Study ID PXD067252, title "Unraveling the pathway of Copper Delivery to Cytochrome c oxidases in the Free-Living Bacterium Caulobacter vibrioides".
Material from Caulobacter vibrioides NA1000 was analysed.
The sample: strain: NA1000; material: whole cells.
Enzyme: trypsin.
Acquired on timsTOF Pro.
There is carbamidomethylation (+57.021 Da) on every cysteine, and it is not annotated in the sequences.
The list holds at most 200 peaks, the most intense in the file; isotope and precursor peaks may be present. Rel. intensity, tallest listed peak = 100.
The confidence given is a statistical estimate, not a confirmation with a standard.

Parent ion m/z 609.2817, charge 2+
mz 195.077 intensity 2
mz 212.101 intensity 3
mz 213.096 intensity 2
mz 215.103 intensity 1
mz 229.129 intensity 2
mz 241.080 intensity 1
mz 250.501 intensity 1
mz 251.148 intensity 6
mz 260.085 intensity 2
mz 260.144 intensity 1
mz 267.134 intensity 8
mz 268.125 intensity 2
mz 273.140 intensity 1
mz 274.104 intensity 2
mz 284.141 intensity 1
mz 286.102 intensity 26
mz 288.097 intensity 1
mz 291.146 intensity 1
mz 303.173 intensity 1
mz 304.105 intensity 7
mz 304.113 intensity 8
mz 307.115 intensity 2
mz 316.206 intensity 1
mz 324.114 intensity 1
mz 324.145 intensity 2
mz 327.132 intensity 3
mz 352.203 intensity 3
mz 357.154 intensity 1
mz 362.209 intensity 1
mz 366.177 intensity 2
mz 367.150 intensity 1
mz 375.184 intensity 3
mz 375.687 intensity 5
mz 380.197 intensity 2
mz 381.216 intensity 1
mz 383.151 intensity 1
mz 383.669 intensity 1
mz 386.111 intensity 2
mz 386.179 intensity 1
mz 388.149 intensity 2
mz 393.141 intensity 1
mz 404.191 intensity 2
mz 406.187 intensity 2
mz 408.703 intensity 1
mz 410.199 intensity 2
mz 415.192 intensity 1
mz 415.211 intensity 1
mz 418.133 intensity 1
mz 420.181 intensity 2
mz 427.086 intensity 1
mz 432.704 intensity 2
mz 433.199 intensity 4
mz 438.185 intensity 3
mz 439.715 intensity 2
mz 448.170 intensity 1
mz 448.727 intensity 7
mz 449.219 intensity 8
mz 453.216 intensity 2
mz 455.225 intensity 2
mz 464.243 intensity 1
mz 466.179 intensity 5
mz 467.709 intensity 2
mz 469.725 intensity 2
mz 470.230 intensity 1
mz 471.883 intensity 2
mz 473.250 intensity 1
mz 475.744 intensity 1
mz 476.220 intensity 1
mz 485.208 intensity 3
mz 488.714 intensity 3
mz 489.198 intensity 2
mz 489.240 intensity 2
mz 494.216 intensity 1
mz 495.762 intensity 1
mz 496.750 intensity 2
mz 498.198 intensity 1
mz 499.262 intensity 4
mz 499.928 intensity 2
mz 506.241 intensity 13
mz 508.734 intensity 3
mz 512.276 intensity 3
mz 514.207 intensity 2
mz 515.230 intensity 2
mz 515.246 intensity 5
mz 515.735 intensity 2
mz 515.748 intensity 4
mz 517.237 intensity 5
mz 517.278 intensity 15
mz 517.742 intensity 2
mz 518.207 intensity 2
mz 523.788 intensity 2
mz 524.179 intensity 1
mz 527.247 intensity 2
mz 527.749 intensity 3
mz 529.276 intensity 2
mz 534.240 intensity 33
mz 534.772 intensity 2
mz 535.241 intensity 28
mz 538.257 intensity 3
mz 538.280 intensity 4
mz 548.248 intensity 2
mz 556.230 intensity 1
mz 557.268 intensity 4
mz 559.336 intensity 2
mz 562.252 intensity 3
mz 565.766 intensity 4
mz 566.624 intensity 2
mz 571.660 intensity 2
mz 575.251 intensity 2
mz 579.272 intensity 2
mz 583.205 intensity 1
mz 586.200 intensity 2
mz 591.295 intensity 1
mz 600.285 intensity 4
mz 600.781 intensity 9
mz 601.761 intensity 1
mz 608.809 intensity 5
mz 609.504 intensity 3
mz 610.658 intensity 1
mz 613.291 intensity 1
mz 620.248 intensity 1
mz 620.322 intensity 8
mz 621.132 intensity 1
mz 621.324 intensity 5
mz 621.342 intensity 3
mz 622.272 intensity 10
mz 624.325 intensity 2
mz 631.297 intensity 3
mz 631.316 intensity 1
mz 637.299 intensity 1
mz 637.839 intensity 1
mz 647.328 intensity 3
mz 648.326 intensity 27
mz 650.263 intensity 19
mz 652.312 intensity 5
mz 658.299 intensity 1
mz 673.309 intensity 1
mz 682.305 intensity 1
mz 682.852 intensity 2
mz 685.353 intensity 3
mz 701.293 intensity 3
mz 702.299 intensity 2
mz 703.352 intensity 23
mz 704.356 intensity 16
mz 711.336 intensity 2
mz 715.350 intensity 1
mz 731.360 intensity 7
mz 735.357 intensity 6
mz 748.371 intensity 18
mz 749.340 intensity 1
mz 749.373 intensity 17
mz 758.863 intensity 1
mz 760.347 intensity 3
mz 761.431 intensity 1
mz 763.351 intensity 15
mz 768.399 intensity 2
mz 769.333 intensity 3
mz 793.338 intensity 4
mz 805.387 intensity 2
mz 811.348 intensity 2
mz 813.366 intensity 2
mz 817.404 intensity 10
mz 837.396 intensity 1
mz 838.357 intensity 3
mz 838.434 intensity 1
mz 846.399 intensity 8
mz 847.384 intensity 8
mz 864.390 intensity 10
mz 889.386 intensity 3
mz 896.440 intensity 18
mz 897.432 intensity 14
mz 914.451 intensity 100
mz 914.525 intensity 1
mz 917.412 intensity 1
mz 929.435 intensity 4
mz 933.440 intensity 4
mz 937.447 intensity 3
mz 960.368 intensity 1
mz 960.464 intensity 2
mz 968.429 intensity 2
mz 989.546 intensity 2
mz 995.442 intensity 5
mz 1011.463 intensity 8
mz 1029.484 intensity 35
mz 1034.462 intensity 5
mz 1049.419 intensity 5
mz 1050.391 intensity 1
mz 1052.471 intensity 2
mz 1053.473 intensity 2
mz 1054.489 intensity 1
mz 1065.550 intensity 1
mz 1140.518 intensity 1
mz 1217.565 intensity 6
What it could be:
#1 STDPNWHLTF (high)
Formula: C56H76N14O17
Calculated mass: 1216.5513 Da
Precursor error: -2.0 ppm
Share of listed intensity explained: 50%
Bond coverage: 9 of 9
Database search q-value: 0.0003
Protein: Tim44-like domain protein (CCNA_03857, A0A0H3CE89)
Protein's organism: Caulobacter vibrioides
Peak labels: 251.148 is int HL | 267.134 is y2 | 286.102 is b3-H2O | 304.113 is b3 | 324.145 is int WH | 327.132 is int DPN | 362.209 is y3-H2O | 383.151 is b4-H2O | 448.727 is y7-H2O^2 | 449.219 is y7-NH3^2 | 467.709 is b8-NH3^2 | 476.220 is b8^2 | 499.262 is y4-H2O | 506.241 is y8-H2O^2 | 515.246 is y8^2 | 515.748 is y8^2 iso1 | 517.278 is y4 | 535.241 is int PNWH | 538.280 is int WHLT | 565.766 is y9^2 | 600.285 is parent-H2O^2 | 600.781 is parent-NH3^2 | 648.326 is int PNWHL | 685.353 is y5-H2O | 701.293 is b6 | 702.299 is b6 iso1 | 703.352 is y5 | 704.356 is y5 iso1 | 749.373 is int PNWHLT | 817.404 is y6 | 838.357 is b7 | 896.440 is y7-H2O | 914.451 is y7 | 933.440 is b8-H2O | 1011.463 is y8-H2O | 1029.484 is y8 | 1034.462 is b9-H2O | 1052.471 is b9 | 1053.473 is b9 iso1 | 1217.565 is parent